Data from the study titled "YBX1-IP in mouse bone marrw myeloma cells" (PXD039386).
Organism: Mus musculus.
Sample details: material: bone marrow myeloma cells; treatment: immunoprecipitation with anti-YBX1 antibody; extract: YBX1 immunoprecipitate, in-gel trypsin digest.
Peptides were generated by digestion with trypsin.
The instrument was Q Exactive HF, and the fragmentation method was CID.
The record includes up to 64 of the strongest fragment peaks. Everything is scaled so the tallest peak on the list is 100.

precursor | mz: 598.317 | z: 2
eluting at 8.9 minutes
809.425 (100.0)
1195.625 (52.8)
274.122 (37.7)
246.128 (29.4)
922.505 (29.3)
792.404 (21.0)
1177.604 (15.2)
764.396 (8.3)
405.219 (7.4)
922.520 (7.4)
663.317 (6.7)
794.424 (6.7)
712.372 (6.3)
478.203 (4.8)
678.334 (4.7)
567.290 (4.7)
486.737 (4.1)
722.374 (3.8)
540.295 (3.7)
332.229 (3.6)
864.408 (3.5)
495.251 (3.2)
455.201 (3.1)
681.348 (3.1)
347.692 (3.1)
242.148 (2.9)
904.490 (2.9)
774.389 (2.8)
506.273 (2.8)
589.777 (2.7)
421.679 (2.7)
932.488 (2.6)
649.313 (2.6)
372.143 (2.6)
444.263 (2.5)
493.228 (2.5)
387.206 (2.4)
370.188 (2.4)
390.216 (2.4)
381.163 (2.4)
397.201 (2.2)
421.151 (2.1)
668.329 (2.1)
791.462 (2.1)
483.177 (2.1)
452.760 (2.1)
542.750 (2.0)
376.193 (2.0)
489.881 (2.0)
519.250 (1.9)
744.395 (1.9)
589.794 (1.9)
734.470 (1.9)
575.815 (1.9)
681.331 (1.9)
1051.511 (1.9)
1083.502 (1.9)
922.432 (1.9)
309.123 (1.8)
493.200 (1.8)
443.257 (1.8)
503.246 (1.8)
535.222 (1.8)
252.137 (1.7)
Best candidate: C[Carbamidomethyl]IIPNHEK[Carbamidomethyl]K, 45%
Neutral mass: 1194.619 Da
Explained peaks:
mz,ion
246.128,a2
274.122,b2
332.229,y2
387.206,b3
405.219,y6++
443.257,y3-H2O
478.203,int(PNHE)
663.317,int(PNHEK[Carbamidomethyl])
712.372,y5
792.404,y6-NH3
809.425,y6
864.408,b7
904.490,y7-H2O
922.505,y7
1195.625,prec